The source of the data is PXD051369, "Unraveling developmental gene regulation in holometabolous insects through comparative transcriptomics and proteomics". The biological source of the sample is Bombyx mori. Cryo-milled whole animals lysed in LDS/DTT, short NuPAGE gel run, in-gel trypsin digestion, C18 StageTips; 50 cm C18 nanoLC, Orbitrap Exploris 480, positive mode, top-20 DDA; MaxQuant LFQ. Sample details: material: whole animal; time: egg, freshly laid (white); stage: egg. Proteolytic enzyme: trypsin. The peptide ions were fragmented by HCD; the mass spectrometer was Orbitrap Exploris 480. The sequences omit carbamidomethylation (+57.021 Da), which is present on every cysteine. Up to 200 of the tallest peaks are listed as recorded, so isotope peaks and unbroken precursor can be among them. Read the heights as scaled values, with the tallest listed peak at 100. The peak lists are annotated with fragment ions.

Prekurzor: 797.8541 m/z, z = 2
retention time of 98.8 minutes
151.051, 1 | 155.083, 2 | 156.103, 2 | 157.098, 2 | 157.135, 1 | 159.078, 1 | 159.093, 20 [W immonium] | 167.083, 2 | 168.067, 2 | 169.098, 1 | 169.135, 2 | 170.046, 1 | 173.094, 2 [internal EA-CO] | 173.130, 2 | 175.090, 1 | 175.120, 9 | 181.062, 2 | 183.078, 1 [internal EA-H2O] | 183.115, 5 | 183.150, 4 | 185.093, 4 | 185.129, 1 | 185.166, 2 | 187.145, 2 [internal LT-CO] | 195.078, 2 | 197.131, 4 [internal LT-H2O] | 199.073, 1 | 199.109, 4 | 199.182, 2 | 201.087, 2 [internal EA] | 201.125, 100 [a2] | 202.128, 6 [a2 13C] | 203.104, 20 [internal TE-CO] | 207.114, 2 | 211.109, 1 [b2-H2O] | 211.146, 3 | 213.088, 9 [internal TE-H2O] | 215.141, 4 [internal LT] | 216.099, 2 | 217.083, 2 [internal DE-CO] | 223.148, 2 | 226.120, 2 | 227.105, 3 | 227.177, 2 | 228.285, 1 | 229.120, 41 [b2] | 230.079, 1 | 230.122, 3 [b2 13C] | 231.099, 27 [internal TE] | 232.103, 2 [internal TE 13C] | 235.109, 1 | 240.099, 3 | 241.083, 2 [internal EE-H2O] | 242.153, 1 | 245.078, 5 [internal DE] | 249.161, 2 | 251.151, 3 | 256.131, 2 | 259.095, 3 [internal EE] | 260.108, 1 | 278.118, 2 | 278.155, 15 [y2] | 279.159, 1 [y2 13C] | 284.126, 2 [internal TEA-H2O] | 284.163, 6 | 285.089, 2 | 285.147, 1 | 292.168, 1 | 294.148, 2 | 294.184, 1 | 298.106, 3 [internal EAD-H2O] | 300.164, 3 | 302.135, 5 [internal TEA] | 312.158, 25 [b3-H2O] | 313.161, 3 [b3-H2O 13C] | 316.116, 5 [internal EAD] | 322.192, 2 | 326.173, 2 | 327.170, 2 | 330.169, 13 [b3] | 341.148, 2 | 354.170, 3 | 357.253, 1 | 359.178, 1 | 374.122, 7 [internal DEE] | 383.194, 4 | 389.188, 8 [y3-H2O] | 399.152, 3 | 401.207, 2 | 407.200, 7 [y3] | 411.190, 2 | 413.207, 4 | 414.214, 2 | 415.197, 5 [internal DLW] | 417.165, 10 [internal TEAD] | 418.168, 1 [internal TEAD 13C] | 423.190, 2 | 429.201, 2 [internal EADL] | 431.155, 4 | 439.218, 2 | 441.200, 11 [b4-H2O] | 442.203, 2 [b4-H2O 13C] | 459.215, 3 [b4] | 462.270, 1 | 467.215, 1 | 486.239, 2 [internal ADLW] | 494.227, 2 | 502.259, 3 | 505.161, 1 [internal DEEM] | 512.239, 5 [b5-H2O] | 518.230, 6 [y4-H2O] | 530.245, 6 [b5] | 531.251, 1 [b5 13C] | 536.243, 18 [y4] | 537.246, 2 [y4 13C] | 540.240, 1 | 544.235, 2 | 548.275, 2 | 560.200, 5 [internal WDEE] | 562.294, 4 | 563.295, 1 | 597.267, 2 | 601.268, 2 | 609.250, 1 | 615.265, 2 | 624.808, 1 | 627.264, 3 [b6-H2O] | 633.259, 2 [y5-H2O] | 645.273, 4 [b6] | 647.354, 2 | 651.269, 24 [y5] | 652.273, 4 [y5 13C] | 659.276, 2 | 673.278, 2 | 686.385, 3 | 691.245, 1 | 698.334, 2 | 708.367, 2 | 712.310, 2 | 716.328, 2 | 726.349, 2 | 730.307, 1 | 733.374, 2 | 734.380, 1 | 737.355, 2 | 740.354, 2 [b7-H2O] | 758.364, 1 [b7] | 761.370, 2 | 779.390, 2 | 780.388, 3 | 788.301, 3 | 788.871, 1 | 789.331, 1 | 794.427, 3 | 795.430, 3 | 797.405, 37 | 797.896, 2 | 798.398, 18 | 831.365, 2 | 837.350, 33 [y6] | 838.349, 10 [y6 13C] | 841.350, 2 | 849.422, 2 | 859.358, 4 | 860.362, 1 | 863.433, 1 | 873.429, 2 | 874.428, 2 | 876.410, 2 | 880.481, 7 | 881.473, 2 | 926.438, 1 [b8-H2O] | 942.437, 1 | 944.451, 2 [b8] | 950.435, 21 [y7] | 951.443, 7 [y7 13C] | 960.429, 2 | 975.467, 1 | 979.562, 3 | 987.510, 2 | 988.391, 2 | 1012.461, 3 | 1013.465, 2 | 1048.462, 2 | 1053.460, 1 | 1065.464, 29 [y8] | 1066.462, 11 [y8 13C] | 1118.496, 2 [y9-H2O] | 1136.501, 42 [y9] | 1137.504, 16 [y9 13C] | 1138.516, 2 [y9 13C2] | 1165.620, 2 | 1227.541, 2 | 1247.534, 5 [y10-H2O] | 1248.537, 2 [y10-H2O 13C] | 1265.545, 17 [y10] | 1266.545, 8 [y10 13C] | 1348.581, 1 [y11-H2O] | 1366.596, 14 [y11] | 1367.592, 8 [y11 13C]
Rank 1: DLTEADLWDEEMK - 0.99
Formula: C68H103N15O27S
Mass error: +4.3 ppm
Matched intensity: 69%
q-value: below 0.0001
Protein: Ribonucleoside-diphosphate reductase (101741714, A0A8R2ALM6)
Residues: 651-663
Organism: Bombyx mori
Order not shown by the fragments: D1-L2, M12-K13